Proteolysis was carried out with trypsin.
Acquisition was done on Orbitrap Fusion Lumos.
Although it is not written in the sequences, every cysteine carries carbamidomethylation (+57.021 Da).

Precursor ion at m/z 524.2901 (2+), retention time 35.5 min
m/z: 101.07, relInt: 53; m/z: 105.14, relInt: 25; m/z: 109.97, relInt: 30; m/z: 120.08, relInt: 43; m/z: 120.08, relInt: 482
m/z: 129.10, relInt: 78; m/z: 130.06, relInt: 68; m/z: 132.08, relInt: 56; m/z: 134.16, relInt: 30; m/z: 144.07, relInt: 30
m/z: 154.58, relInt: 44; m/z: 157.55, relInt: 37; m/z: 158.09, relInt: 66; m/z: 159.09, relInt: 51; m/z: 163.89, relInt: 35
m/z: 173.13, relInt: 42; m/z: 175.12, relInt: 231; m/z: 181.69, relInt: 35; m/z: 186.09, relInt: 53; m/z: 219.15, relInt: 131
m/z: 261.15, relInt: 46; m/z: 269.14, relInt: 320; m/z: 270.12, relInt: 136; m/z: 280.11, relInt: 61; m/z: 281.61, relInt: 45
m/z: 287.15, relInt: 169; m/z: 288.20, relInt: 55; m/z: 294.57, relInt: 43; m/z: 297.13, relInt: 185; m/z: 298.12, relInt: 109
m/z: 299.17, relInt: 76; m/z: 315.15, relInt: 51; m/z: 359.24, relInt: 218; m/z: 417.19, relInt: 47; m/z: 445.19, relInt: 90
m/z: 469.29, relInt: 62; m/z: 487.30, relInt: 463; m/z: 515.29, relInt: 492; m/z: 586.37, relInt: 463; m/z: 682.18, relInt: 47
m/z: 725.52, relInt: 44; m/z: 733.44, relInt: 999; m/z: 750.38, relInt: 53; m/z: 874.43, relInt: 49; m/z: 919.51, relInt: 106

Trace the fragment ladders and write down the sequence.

A neutral mass of 1046.566 Da follows from the precursor at m/z 524.2901 with charge 2+.

y ions read from the C-terminal end; the starting point is water plus a proton (19.018):
y1 175.12: +156.10 = R
y2 288.20: +113.08 = L/I
y3 359.24: +71.04 = A
y4 487.30: +128.06 = Q
y5 586.37: +99.07 = V
y6 733.44: +147.07 = F
y7 919.51: +186.07 = W
Whole peptide (MH+) minus the last y ion: 128.06 = Q

The spectrum is assigned to QWFVQAIR, calculated mass 1046.566 Da. Caveat: nothing in these steps tells L from I.

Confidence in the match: 0.99
Interpreted peaks:
101.07  a(1)
120.08  imm. F
158.09  y(1)-17
159.09  imm. W
175.12  y(1)
287.15  a(2)
288.20  y(2)
297.13  b(2)-18
298.12  b(2)-17
299.17  internal VQA
315.15  b(2)
359.24  y(3)
445.19  b(3)-17
469.29  y(4)-18
487.30  y(4)
515.29  precursor-18^2+
586.37  y(5)
733.44  y(6)
919.51  y(7)